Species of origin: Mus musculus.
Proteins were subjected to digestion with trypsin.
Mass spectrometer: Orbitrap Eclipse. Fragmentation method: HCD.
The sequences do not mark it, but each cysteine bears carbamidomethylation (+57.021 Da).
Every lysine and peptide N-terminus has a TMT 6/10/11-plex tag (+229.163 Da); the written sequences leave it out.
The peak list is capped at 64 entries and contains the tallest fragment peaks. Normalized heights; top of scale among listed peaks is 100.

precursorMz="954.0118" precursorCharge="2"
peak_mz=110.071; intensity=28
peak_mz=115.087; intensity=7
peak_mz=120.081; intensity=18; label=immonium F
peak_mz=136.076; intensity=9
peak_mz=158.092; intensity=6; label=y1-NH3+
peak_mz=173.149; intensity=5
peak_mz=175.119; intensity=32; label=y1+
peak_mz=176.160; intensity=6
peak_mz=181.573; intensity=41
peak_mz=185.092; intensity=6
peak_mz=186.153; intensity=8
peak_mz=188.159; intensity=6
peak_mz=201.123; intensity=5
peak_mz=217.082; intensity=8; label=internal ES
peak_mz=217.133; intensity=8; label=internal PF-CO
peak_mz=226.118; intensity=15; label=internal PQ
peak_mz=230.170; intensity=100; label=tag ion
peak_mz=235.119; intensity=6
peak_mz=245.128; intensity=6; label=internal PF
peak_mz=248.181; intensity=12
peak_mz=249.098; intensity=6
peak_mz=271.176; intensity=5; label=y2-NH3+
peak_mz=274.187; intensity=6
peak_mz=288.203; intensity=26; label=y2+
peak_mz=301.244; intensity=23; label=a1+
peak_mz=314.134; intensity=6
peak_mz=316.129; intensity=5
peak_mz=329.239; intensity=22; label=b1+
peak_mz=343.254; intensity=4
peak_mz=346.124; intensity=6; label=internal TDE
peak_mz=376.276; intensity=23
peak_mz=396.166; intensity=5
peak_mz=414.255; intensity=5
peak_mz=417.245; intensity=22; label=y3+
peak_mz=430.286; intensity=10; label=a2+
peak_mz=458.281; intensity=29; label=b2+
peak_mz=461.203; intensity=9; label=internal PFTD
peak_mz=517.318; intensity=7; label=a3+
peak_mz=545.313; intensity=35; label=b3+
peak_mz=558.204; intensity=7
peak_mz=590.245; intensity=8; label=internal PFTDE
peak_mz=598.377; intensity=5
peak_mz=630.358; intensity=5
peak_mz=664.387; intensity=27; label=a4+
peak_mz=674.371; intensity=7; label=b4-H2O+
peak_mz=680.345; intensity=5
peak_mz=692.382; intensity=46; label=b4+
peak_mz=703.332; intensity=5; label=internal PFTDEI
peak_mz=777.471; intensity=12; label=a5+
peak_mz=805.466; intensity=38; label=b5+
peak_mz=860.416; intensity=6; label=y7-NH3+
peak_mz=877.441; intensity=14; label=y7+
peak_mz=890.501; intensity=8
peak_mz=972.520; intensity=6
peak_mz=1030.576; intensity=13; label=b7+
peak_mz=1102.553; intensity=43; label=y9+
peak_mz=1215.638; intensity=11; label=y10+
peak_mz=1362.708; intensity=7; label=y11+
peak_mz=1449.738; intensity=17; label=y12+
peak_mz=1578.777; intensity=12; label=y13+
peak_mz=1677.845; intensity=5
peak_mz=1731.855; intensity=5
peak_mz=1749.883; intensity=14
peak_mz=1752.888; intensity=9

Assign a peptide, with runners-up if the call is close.
1. VESFLPQPFTDEIR (almost certain, 99%)

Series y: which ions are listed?
y1, y2, y3, y7, y9, y10, y11, y12 and y13.

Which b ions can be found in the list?
b1, b2, b3, b4, b5 and b7.

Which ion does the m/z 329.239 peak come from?
The signal at m/z 329.239 is annotated b1+: the first residue (V), charge 1+.